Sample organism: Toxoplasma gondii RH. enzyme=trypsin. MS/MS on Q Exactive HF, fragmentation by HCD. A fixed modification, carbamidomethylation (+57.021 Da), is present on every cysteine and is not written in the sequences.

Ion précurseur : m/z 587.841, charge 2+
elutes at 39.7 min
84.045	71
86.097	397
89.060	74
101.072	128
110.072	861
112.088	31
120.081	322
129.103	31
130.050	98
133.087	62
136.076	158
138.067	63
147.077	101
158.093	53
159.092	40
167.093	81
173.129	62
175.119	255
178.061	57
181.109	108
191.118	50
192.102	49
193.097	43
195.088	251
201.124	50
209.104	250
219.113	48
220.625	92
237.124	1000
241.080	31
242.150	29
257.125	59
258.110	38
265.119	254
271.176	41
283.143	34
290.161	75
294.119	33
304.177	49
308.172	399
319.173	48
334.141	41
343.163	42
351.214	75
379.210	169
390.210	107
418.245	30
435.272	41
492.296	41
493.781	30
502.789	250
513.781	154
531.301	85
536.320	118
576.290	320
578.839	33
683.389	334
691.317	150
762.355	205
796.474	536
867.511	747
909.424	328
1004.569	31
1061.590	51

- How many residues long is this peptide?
  Length: 10 residues.

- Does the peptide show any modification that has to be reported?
  No modifications to list.

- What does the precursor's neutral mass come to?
  By the relation M = (m/z − 1.00728) × 2, M is 1173.667 Da.

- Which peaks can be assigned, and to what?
  175.12	y1
435.27	y3
536.32	y4
683.39	y5
796.47	y6
867.51	y7
1004.57	y8
502.79	y8++
1061.59	y9
531.30	y9++
308.17	b3
379.21	b4
492.30	b5
158.09	y1-NH3
271.18	y2-NH3
418.25	y3-NH3
493.78	y8-H2O++
290.16	b3-H2O
351.21	a4
578.84	precursor-H2O++
167.09	int. GH-CO
181.11	int. HA-CO
195.09	int. GH
209.10	int. HA
86.10	imm L/I
110.07	imm H
112.09	imm R-NH3
120.08	imm F

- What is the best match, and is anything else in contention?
  IGHALFTFLR (99%)

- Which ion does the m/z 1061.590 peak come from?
  The signal at m/z 1061.590 corresponds to y9, namely the last 9 residues (GHALFTFLR), charge 1+.

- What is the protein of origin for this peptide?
  M16 family peptidase, putative (BN1205_017120, A0A0F7UYU2), residues 366 to 375 (other genes whose proteins hold it: 1).

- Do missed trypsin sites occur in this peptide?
  Missed sites: 0.